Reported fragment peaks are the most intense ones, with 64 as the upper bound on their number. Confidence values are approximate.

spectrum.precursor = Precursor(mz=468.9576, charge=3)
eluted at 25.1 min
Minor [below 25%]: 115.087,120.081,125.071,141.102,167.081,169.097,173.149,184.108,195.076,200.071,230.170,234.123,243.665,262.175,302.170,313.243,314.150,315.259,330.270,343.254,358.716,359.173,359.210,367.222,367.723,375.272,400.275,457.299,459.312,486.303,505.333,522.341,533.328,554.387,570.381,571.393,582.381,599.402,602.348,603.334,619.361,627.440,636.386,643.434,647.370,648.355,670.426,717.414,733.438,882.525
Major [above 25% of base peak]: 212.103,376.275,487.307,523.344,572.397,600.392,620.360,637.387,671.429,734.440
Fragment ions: y1 +K(+229.16) = 376.275, y2 +F = 523.344, y2²⁺ = 262.175, y3 +N = 637.387, y4 +P = 734.440, y4²⁺ = 367.723, b1 +(+229.16)-L = 343.254, b2 +G = 400.275, b3 +S = 487.307, b4 +I = 600.392, b5 +A = 671.429, b7 +PN = 882.525, y2-H2O = 505.333, y3-NH3 = 620.360, y4-NH3 = 717.414, y4-NH3²⁺ = 359.210, b4-H2O = 582.381, a1 = 315.259, a3 = 459.312, a4 = 572.397, a5 = 643.434, AP-CO internal = 141.102, AP internal = 169.097, PN-CO internal = 184.108, PN internal = 212.103, PNF internal = 359.173, imm F = 120.081, tag ion = 230.170
Assignment: (+229.16)-LGSIAPNFK(+229.16) (confident, 99%)
Modified residues: a TMT 6/10/11-plex tag on the N-terminus and a TMT 6/10/11-plex tag on K9; Calculated mass: 1403.8542 Da; Mass error: -2.3 ppm; Matched intensity: 89%; Cleavages seen: 8 of 8; Source protein: Putative mitochondrial peroxiredoxin prx1 protein (CTHT_0047710, G0SAT5); Position in protein: 12-20; Species: Chaetomium thermophilum; Precursor neutral mass: 1403.851 Da

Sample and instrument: The material is from Thermochaetoides thermophila. The sample was digested using trypsin. Fragmentation: HCD; instrument: Q Exactive Plus.